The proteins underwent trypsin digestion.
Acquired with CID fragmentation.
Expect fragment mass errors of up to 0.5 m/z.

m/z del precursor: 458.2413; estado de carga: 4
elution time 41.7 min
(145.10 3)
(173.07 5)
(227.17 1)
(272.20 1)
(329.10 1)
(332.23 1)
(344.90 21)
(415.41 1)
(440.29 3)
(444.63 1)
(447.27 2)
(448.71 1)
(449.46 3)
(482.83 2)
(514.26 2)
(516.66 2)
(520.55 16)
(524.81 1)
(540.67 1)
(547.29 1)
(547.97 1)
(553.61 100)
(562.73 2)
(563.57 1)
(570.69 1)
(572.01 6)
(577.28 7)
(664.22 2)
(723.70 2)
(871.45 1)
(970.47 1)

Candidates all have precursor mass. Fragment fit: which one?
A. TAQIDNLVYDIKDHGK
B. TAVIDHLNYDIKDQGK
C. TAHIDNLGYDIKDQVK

Answer B: TAVIDHLNYDIKDQGK.

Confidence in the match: very strong, 99%
Ions assigned: {"y6++": 344.90, "y12+++": 482.83, "y13+++": 520.55, "y14+++": 553.61, "y15+++": 577.28, "b2+": 173.07, "b10++": 572.01, "b10-H2O++": 562.73, "a2+": 145.10}